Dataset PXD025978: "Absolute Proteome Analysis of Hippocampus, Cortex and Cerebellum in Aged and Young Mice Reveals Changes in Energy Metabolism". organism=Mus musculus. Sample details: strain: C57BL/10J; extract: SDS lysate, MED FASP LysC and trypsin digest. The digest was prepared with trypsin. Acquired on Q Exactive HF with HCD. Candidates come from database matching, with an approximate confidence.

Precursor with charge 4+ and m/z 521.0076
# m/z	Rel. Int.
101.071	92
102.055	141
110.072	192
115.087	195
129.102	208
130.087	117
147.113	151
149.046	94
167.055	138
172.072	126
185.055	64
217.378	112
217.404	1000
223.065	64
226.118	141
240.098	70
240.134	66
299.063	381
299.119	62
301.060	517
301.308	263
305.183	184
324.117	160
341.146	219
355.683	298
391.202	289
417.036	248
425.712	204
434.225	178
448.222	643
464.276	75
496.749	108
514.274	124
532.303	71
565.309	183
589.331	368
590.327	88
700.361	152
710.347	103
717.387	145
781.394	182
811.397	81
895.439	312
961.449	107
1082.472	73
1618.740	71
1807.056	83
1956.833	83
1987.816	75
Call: RLHSTDANPQDEQGGGLGTK
How sure: 0.99
Close rivals: n/a
Modified residues: none; Elemental formula: C84H137N29O33; Monoisotopic mass: 2079.9934 Da; Precursor mass error: +3.8 ppm; Backbone bonds with an ion: 10 of 19; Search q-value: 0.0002; Source protein: PR domain zinc finger protein 8 (Prdm8, Q8BZ97); Protein positions: 180-199; Organism: Mus musculus; Order not shown by the fragments: R1-D6, D11-E12, G15-L17, G18-T19
Annotated peaks: {"Q immonium": 101.07, "E immonium": 102.06, "H immonium": 110.07, "y1-H2O": 129.10, "y1-NH3": 130.09, "y1": 147.11, "internal GGG": 172.07, "y3": 305.18, "internal PQD": 341.15, "b6^2+": 355.68, "b7^2+": 391.20, "b8^2+": 448.22, "b9^2+": 496.75, "y6": 532.30, "y7": 589.33, "y8-NH3": 700.36, "b6": 710.35, "y8": 717.39, "b7": 781.39, "b8": 895.44, "y10": 961.45}